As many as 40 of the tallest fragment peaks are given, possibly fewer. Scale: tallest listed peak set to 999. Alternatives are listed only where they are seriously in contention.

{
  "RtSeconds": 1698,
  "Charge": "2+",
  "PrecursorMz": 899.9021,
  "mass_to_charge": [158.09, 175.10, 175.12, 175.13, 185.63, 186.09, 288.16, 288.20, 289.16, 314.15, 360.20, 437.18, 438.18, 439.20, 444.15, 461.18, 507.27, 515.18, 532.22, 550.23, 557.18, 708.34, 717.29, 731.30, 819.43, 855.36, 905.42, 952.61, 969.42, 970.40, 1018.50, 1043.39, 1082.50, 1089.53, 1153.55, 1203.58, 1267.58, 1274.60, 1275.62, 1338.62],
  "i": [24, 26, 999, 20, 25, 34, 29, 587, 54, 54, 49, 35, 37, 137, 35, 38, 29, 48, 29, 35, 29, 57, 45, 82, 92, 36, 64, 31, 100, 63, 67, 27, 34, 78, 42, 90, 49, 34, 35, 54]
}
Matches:
* ANQM(+15.99)ANALNM(+15.99)SNFANR [99%]
Chemical formula: C71H115N25O26S2
Share of listed intensity explained: 59%
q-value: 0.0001
Measured neutral mass: 1797.790 Da
Fragment assignments:
mz,ion
158.09,a2
175.12,y1
186.09,b2
289.16,y2
314.15,b3
360.20,y3
444.15,b4-NH3
461.18,b4
507.27,y4
515.18,b5-NH3
532.22,b5
708.34,y6
717.29,b7
855.36,y7
905.42,y8-CH4SO
969.42,y8
1018.50,y9-CH4SO
1082.50,y9
1153.55,y10
1203.58,y11-CH4SO
1267.58,y11
1338.62,y12

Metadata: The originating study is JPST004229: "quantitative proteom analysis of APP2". In terms of species, the sample is from Arabidopsis thaliana. The study examines how Rubisco large subunit (RbcL) in Arabidopsis is processed at its N-terminus by chloroplast aminopeptidases (MetAP1C, AMPP2) and the acetyltransferase GNAT7. It asks how disrupting this pathway affects Rubisco assembly, stimulation and stability. This dataset is a quantitative proteome analysis related to AMPP2. The peptides come from proteins digested with trypsin. Instrument: Orbitrap Exploris 480; fragmentation: HCD.